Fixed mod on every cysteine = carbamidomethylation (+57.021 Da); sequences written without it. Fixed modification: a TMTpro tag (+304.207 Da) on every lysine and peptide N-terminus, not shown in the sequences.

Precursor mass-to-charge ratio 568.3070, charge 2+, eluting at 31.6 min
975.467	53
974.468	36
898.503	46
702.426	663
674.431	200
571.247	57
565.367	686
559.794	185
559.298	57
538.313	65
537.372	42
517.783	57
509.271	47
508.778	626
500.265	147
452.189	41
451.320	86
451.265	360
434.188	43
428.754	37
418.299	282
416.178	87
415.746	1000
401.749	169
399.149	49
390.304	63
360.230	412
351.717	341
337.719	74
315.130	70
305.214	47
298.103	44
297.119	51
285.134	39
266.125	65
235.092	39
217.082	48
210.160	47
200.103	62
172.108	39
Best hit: IFHQADT
Probability: 99%
Modified residues: only the fixed ones | Formula: C45[13C]7H79N11[15N]2O15 | Monoisotopic mass: 1134.5994 Da | Protein: Long-chain-fatty-acid--CoA ligase 6 (Acsl6, Q91WC3) | Location: 377-383 | Organism: Mus musculus | Observed mass: 1134.599 Da | Peptide ends: one end was not made by the enzyme
Fragment assignments:
235.092,y_2
434.188,y_4
571.247,y_5
418.299,b_1
565.367,b_2
702.426,b_3
415.746,b_4++
451.265,b_5++
508.778,b_6++
217.082,y_2-H2O
416.178,y_4-H2O
500.265,b_6-NH3++
390.304,a_1
537.372,a_2
674.431,a_3
559.298,precursor-H2O++
559.794,precursor-NH3++
172.108,internal QA-CO
200.103,internal QA
266.125,internal HQ
285.134,internal FH
315.130,internal QAD
452.189,internal HQAD
305.214,tag ion

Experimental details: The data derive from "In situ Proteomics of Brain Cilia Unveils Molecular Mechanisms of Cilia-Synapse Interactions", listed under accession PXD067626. Taxonomy: Mus musculus. Sample details: extract: streptavidin-enriched biotinylated proteins; fraction: fraction 4. Protease used: trypsin. Acquired with HCD fragmentation.